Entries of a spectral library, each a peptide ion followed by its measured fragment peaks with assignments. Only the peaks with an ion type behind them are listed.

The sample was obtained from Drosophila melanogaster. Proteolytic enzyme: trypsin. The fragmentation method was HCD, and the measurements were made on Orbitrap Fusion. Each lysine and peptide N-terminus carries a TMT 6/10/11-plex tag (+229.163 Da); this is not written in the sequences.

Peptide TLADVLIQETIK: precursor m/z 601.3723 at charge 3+
	m=230.113 i=28 int. QE-CO
	m=230.170 i=143 whole tag
	m=240.097 i=40 int. QE-H2O
	m=242.149 i=69 int. IQ
	m=258.108 i=63 int. QE
	m=331.217 i=56 b1
	m=376.275 i=676 y1
	m=415.251 i=73 y5-H2O 2+
	m=444.301 i=61 b2
	m=489.358 i=318 y2
	m=515.338 i=75 b3
	m=590.406 i=420 y3
	m=630.364 i=999 b4
	m=701.438 i=134 y4-H2O
	m=719.448 i=293 y4
	m=729.432 i=946 b5
	m=814.522 i=55 a6
	m=829.498 i=41 y5-H2O
	m=830.478 i=119 y5-NH3
	m=842.516 i=701 b6
	m=847.507 i=188 y5
	m=955.600 i=106 b7
	m=960.590 i=39 y6
Certainty: confident

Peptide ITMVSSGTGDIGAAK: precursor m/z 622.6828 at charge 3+
	m=159.077 i=53 int. GT
	m=230.170 i=304 whole tag
	m=274.103 i=72 int. TGD
	m=315.259 i=45 a1
	m=331.125 i=56 int. GTGD
	m=343.254 i=107 b1
	m=376.276 i=322 y1
	m=444.302 i=152 b2
	m=447.313 i=452 y2
	m=518.351 i=242 y3
	m=547.348 i=45 a3
	m=557.333 i=36 b3-H2O
	m=575.346 i=389 b3
	m=575.370 i=999 y4
	m=646.417 i=59 a4
	m=674.412 i=437 b4
	m=688.457 i=89 y5
	m=743.434 i=73 b5-H2O
	m=761.444 i=247 b5
	m=803.484 i=34 y6
	m=830.466 i=62 b6-H2O
	m=848.477 i=90 b6
	m=905.498 i=87 b7
	m=1178.595 i=172 b10
Certainty: confident